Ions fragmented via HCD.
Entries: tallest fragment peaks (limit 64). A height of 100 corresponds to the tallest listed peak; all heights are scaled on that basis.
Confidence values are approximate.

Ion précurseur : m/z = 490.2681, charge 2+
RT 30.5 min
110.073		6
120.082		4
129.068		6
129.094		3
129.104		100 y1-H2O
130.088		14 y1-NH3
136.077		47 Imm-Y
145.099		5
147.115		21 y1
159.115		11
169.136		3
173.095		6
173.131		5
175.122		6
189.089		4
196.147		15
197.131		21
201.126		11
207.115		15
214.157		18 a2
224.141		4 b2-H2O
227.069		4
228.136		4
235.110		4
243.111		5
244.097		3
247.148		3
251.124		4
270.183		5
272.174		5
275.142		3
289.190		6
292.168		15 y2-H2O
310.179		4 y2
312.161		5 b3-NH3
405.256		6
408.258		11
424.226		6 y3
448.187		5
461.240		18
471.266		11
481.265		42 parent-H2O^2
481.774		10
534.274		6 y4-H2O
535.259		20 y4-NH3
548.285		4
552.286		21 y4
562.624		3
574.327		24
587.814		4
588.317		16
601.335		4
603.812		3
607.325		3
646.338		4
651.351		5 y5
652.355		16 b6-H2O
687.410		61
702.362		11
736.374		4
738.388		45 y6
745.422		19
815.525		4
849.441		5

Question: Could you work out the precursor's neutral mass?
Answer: The calculation (m/z − 1.00728) × 2 returns 978.522 Da.

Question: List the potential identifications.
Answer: QISVQNYK
Confidence: firm, 99%

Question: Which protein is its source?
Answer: Kelch-like protein 14 (KLHL14, Q9P2G3), residues 180 to 187.